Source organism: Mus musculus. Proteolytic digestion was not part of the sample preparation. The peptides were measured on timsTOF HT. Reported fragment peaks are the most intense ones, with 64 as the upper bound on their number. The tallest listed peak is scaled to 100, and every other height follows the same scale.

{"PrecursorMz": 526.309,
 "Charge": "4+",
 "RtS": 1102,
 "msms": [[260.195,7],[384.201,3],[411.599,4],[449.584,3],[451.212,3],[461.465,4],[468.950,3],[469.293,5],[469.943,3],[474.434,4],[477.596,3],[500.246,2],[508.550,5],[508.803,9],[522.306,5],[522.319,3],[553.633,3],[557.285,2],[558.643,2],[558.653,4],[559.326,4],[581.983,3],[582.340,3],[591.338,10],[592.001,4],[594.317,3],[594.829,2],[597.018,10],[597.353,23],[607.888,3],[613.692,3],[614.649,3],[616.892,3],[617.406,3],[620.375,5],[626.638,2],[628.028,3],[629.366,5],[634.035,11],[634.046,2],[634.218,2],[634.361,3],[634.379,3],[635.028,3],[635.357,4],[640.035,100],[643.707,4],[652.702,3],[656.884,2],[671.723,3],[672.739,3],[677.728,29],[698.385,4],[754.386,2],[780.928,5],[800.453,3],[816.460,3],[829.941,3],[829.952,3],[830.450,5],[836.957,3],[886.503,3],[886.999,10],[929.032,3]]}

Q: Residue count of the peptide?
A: The peptide has 19 residues.

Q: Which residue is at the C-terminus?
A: That is lysine (K).

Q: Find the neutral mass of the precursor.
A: 2101.207 Da; that is (m/z − 1.00728) times 4.

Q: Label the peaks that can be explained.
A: 260.195 [y2], 411.599 [y11³⁺], 468.950 [y13³⁺], 508.550 [y18⁴⁺], 508.803 [y18⁴⁺ iso1], 559.326 [y15³⁺], 581.983 [b16³⁺], 597.018 [y16³⁺], 616.892 [y11²⁺], 640.035 [y17³⁺], 652.702 [b18³⁺], 677.728 [y18³⁺], 698.385 [b6], 886.503 [y16-NH3²⁺]

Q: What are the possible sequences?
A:
1) ALELRDGDKARYLGKGVLK, 98%